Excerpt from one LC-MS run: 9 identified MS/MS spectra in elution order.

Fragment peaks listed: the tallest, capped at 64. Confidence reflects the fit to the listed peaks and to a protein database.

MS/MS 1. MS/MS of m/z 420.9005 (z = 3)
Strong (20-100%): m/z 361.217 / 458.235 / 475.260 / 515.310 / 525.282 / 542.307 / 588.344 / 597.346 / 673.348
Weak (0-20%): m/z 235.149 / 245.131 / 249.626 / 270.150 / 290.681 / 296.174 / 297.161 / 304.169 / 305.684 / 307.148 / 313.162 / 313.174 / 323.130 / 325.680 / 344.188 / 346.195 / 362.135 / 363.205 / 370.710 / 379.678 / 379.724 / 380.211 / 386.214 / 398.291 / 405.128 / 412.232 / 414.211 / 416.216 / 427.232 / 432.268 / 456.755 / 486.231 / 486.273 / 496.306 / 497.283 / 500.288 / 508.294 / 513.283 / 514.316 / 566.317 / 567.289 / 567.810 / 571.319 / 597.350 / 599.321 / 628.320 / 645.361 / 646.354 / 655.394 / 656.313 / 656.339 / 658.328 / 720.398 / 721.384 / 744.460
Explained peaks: y3 at 361.217, y4 at 475.260, y5 at 588.344, b4 at 542.307, b5 at 673.348, y3-NH3 at 344.188, y4-NH3 at 458.235, y5-NH3 at 571.319, b4-NH3 at 525.282, b5-NH3 at 656.313, int ML at 245.131
Assignment: KRQEMLNSVR (fairly confident, 90%)
Mods: none
Formula: C51H93N19O16S
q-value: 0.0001
From protein: Sec translocon accessory complex subunit YajC (yajC, P0C120)
Organism: Brucella abortus
Stretches of unproven order: K1-E4, S8-R10

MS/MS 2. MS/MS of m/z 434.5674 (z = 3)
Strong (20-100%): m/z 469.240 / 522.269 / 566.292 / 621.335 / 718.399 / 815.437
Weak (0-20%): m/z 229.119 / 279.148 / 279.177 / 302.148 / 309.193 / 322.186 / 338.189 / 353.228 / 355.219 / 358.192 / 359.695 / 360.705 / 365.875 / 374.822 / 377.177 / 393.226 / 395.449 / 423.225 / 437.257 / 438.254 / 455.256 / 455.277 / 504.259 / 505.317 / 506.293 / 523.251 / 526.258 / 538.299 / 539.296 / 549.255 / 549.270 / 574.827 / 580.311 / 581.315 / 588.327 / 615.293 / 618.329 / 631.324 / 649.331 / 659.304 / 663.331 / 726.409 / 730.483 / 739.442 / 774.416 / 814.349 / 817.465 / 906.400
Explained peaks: y2 at 322.186, y3 at 393.226, y4 at 522.269, y5 at 621.335, y6 at 718.399, y6++ at 359.695, y7 at 815.437, y4-H2O at 504.259, b4-H2O at 469.240, b5-H2O at 566.292, int VE at 229.119, int PPVE at 423.225
Assignment: ETQKPPVEAFR (confident, 99%)
Mods: none
Formula: C58H92N16O18
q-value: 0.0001
From protein: Imidazolonepropionase (hutI, Q579E7)
Organism: Brucella abortus
Stretches of unproven order: E1-K4, F10-R11

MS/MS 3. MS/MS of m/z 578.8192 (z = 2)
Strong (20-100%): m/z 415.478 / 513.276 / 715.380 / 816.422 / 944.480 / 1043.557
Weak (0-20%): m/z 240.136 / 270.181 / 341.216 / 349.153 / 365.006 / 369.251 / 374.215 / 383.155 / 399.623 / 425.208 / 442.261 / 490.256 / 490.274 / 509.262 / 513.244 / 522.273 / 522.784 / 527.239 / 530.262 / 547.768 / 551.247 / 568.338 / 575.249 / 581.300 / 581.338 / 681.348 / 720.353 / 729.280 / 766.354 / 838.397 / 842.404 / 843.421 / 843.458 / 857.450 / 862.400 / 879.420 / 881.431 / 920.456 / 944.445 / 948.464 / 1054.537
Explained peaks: y4 at 490.256, y6 at 715.380, y7 at 816.422, y9 at 944.480, y10 at 1043.557, y10++ at 522.273, b3 at 270.181, b4 at 341.216, b5 at 442.261, y10-H2O++ at 513.276
Assignment: IVGATPQSLDR (confident, 99%)
Mods: none
Formula: C49H85N15O17
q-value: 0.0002
From protein: Xylulose kinase (xylB, Q57EI3)
Organism: Brucella abortus
Stretches of unproven order: P6-Q7, S8-R11

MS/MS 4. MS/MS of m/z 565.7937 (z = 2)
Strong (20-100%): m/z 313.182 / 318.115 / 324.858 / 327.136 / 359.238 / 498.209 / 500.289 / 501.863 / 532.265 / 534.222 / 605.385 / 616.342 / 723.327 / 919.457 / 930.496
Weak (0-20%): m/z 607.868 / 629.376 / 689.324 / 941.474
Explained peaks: y3 at 359.238, y5 at 605.385, b3 at 318.115
Assignment: MADAHFVIAR (fairly confident, 85%) / another sequence or form (doubtful, 15%)
Mods: none
Formula: C50H79N15O13S
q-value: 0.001
From protein: UDP-N-acetylglucosamine--N-acetylmuramyl-(pentapeptide) pyrophosphoryl-undecaprenol N-acetylglucosamine transferase (murG, Q57C78)
Organism: Brucella abortus
Stretches of unproven order: M1-D3, A4-H5, F6-V7, I8-R10

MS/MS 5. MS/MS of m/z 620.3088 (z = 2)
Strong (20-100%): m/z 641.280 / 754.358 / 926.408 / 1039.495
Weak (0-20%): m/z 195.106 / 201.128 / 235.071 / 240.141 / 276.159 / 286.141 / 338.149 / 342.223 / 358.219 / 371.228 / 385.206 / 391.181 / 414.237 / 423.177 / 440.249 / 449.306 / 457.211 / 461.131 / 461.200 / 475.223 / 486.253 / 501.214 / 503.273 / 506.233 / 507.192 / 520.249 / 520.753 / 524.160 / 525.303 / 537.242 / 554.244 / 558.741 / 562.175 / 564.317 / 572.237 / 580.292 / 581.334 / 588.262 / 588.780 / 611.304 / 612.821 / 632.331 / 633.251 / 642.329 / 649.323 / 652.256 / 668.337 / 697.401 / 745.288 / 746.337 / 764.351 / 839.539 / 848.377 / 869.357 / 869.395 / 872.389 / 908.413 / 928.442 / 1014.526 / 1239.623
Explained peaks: y2 at 276.159, y3 at 391.181, y4 at 554.244, y5 at 641.280, y6 at 754.358, y7 at 869.395, y8 at 926.408, y9 at 1039.495, y9++ at 520.249, b4 at 371.228, b5 at 486.253, b6-H2O at 581.334, precursor-H2O++ at 611.304, int LGD at 286.141, int VLGD at 385.206
Assignment: TVLGDLSYDEK (confident, 99%)
Mods: none
Formula: C54H86N12O21
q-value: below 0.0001
From protein: Leu/Ile/Val-binding protein homolog 1 (BruAb1_1767, Q57B99)
Organism: Brucella abortus
Stretches of unproven order: T1-V2, E10-K11

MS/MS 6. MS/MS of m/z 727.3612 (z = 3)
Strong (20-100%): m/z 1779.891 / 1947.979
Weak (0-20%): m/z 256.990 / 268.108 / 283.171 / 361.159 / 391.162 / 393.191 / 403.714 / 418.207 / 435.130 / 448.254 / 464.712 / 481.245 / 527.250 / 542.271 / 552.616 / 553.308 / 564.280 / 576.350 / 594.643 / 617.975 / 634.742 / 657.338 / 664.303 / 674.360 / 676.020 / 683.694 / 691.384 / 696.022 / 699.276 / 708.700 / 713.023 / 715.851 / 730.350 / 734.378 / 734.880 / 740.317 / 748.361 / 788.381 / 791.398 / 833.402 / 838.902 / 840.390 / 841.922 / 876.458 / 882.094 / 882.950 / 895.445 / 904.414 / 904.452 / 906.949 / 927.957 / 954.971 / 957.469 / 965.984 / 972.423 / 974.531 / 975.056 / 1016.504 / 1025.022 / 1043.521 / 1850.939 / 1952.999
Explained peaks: y4 at 448.254, y5 at 576.350, y6 at 691.384, y8 at 876.458, y13++ at 734.378, y14++ at 791.398, y15++ at 841.922, y16 at 1779.891, y17 at 1850.939, y18 at 1947.979, y19++ at 1025.022, y15-NH3++ at 833.402, y18-NH3++ at 965.984, y19-NH3++ at 1016.504, int NEF at 391.162, y13++ isotope at 734.880
Assignment: MTPAPTNEFTITANDKPGFK (confident, 99%)
Mods: none
Formula: C97H150N24O31S
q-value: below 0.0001
From protein: Lipoprotein (BruAb1_1895, Q57AX9)
Organism: Brucella abortus
Stretches of unproven order: E8-T12, A13-N14, P17-K20

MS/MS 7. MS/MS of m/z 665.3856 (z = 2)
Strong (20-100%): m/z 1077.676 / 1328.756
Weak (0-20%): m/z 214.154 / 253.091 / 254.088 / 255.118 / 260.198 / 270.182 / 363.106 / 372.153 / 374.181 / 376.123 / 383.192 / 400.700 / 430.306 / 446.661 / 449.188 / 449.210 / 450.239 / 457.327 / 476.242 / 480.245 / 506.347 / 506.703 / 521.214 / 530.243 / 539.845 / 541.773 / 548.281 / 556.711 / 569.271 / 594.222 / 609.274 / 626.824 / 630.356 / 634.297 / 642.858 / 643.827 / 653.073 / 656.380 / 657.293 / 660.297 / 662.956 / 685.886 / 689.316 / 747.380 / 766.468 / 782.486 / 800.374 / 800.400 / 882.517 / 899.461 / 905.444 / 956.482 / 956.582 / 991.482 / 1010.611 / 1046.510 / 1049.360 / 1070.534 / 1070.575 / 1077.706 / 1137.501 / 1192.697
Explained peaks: y7 at 782.486, y10 at 1077.676, y11 at 1192.697, b2 at 253.091, b4 at 449.210, b5 at 548.281, precursor-H2O++ at 656.380
Assignment: HDPVVPLIANVR (fairly confident, 90%)
Mods: none
Formula: C60H100N18O16
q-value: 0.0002
From protein: Malonyl CoA-acyl carrier protein transacylase (fabD, Q57ER0)
Organism: Brucella abortus
Stretches of unproven order: P3-V4, P6-R12

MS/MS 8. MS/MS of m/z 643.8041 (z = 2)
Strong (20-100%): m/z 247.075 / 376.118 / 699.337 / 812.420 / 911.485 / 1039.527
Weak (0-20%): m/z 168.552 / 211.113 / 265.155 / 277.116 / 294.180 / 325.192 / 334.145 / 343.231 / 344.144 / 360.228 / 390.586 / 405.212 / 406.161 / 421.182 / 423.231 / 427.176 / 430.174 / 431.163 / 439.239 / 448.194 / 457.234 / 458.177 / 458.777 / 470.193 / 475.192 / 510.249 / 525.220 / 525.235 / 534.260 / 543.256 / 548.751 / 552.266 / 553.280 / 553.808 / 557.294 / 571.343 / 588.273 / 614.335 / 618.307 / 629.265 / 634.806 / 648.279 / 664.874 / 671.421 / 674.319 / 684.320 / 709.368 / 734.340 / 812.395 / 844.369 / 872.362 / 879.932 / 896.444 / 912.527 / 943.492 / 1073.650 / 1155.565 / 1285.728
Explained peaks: y2 at 294.180, y3 at 423.231, y4 at 552.266, y5 at 699.337, y6 at 812.420, y7 at 911.485, y9 at 1155.565, b2 at 247.075, b3 at 376.118, b4 at 475.192, b5 at 588.273, y3-H2O at 405.212, y4-H2O at 534.260, precursor-H2O++ at 634.806, int FE at 277.116, int DEV at 344.144, int VIF at 360.228, int FEE at 406.161
Assignment: MDEVIFEEFK (confident, 99%)
Mods: none
Formula: C59H87N11O19S
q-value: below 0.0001
From protein: Transcription termination factor Rho (rho, Q57AJ4)
Organism: Brucella abortus
Stretches of unproven order: F9-K10

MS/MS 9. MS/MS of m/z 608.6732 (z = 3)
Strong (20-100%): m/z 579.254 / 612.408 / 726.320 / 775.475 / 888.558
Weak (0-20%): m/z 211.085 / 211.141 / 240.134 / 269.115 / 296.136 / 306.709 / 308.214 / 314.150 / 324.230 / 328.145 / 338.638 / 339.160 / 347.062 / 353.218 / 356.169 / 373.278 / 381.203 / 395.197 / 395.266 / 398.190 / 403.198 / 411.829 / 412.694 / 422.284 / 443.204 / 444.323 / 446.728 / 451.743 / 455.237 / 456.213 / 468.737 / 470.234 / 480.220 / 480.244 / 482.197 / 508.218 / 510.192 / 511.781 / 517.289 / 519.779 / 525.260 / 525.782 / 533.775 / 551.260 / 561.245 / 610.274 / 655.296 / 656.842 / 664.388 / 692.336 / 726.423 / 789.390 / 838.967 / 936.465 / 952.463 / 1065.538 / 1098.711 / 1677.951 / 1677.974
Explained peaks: y3 at 373.278, y4 at 444.323, y6 at 612.408, y6++ at 306.709, y7 at 775.475, y8 at 888.558, y10 at 1098.711, y16++ at 838.967, b6 at 655.296, b6++ at 328.145, b7 at 726.320, b9 at 936.465, b9++ at 468.737, int PAA at 240.134, int SHA at 296.136, int PIL at 324.230, int PAAL at 353.218, int APIL at 395.266, int YPAA at 403.198, int PADSH at 508.218, int PADSHA at 579.254
Assignment: FPADSHAPILYPAALLK (confident, 99%)
Mods: none
Formula: C88H134N20O22
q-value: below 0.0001
From protein: ModeA, molybdenum ABC transporter, periplasmic molybdenum-binding protein (modA, Q579Z5)
Organism: Brucella abortus
Stretches of unproven order: P2-H6, P8-I9, P12-A13, L15-K17

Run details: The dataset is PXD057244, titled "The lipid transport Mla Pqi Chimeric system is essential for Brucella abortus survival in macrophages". The sample under study is from Brucella abortus. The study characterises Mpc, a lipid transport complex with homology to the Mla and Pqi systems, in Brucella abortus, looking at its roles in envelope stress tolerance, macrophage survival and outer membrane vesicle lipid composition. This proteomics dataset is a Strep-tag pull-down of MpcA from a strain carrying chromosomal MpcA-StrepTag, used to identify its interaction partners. Cells lysed with DDM buffer and sonicated; avidin blocking; MpcA-StrepTag affinity purification on MagStrep XT beads; FASP tryptic digestion; LC-MS/MS on a timsTOF Pro. Recorded for this sample: material: cell lysate; extract: Strep-tag affinity pull-down of MpcA (MagStrep XT beads). Cleaved with trypsin. Note that the instrument was timsTOF Pro.